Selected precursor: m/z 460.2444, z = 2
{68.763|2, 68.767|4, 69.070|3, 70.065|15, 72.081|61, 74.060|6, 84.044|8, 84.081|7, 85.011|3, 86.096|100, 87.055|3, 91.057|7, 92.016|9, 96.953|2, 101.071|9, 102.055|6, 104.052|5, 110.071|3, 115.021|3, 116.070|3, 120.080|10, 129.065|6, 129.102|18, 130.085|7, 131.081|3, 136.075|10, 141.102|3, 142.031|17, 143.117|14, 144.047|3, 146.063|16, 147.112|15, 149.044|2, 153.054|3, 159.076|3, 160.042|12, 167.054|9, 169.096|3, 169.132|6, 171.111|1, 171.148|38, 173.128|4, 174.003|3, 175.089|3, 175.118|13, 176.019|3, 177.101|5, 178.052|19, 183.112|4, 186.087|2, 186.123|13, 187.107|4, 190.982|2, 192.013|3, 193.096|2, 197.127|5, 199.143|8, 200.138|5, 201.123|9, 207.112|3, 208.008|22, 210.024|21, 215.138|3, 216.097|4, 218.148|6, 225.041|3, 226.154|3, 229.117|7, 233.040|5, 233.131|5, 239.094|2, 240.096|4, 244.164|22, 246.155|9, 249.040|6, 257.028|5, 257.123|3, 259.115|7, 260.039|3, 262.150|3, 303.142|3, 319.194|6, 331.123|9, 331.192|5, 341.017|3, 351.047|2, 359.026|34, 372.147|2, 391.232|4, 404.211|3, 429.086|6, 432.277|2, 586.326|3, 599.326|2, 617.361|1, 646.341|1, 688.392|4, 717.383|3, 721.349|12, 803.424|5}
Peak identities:
72.08,imm(V)
171.15,a2
244.16,y2
129.10,y1-H2O
70.07,imm(P)
147.11,y1
721.35,y6
120.08,imm(F)
331.12,SQD internal
101.07,imm(Q)
84.04,imm(Q-NH3)
199.14,b2
84.08,imm(K-NH3)
130.09,y1-NH3
391.23,y3
226.15,y2-H2O
Best hit: VVSQDFPK
Conf.: 95%
Modifications: none
Formula: C42H66N10O13
Theoretical neutral mass: 918.4811 Da
Matched intensity: 30%
Precursor neutral mass: 918.474 Da
Stretches of unproven order: S3-D5

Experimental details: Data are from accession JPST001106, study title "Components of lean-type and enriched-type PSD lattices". The sample: organism: Rattus norvegicus. The peptides result from digestion with trypsin. Fragment spectra were generated by HCD and measured on Q Exactive.